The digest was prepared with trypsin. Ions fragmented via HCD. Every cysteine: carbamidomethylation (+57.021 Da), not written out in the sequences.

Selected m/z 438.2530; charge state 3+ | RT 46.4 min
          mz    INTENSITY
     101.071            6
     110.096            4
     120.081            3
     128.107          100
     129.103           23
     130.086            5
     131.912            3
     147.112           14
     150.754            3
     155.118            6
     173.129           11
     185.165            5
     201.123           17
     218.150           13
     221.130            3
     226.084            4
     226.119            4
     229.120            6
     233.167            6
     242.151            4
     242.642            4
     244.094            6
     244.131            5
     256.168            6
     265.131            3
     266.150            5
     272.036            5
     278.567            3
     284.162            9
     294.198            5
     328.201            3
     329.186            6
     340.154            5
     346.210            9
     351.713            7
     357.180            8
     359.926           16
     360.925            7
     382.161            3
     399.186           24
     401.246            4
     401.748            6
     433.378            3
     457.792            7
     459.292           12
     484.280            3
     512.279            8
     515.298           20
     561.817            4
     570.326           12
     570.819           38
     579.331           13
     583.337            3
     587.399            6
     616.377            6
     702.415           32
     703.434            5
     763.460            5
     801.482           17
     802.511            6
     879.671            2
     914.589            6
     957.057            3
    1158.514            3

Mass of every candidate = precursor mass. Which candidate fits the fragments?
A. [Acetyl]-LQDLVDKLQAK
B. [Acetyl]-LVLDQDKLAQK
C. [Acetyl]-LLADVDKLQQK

Best fit: A
Matching b and y ions: 17 for A, 9 for B and 2 for C.

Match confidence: near certain
Peaks accounted for:
101.071,Q immonium
128.107,a1
129.103,y1-H2O
130.086,y1-NH3
147.112,y1
201.123,y2-NH3
218.150,y2
229.120,DL internal
242.151,LQ internal
244.094,QD internal
244.131,DK internal
256.168,a2
266.150,b2-H2O
284.162,b2
294.198,y5^2
328.201,y3-H2O
329.186,y3-NH3
346.210,y3
351.713,y6^2
357.180,QDL internal
382.161,b3-NH3
399.186,b3
401.246,y7^2
457.792,y8^2
459.292,y4
484.280,b8^2
512.279,b4
515.298,y9^2
570.326,y10-H2O^2
570.819,y10-NH3^2
579.331,y10^2
587.399,y5
702.415,y6
801.482,y7